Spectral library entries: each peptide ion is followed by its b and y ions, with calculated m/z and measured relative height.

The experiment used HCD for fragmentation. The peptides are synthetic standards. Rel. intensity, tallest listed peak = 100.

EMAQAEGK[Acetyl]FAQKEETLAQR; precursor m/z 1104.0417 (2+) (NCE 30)
175.1190 27 y1+
261.0904 16 b2+
303.1775 16 y2+
332.1275 4 b3+
374.2146 36 y3+
460.1860 9 b4+
487.2987 15 y4+
531.2231 18 b5+
588.3464 31 y5+
717.3890 24 y6+
774.4125 22 y13++
838.9338 5 y14++
846.4316 39 y7+
887.3928 13 b8+
938.4816 6 y16++
974.0002 6 y17++
974.5266 100 y8+
1102.5851 29 y9+
1173.6222 39 y10+
1320.6907 35 y11+
1490.7961 5 y12+
1547.8176 27 y13+

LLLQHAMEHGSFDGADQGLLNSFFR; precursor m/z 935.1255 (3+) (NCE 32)
175.1190 24 y1+
227.1754 100 b2+
322.1874 11 y2+
340.2595 18 b3+
468.3181 5 b4+
469.2558 12 y3+
537.2817 12 b9++
556.2878 29 y4+
565.7924 20 b10++
605.3770 13 b5+
609.3084 27 b11++
670.3307 58 y5+
676.4141 18 b6+
682.8427 4 b12++
740.3561 40 b13++
768.8668 30 b14++
783.4148 73 y6+
804.3854 15 b15++
807.4545 13 b7+
861.8989 35 b16++
896.4988 25 y7+
925.9282 16 b17++
934.4398 16 y17++
936.4971 25 b8+
953.5203 96 y8+
998.9610 4 y18++
1010.9809 7 b19++
1067.5229 3 b20++
1073.5560 13 b9+
1081.5789 62 y9+
1099.9999 17 y20++
1130.5775 4 b10+
1168.5293 36 y21++
1196.6058 50 y10+
1217.6095 4 b11+
1232.5586 5 y22++
1267.6429 14 y11+
1289.1006 14 y23++
1324.6644 49 y12+
1345.6426 3 y24++
1439.6914 23 y13+
1479.7050 6 b13+
1586.7598 10 y14+
1673.7919 6 y15+
1730.8132 12 y16+
1867.8722 5 y17+

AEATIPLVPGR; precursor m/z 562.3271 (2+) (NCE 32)
175.1190 2 y1+
201.0870 15 b2+
272.1241 6 b3+
319.7029 8 y6++
329.1932 10 y3+
373.1718 10 b4+
428.2616 2 y4+
486.2558 2 b5+
541.3456 2 y5+
638.3984 100 y6+
751.4825 5 y7+
852.5302 4 y8+
923.5673 4 y9+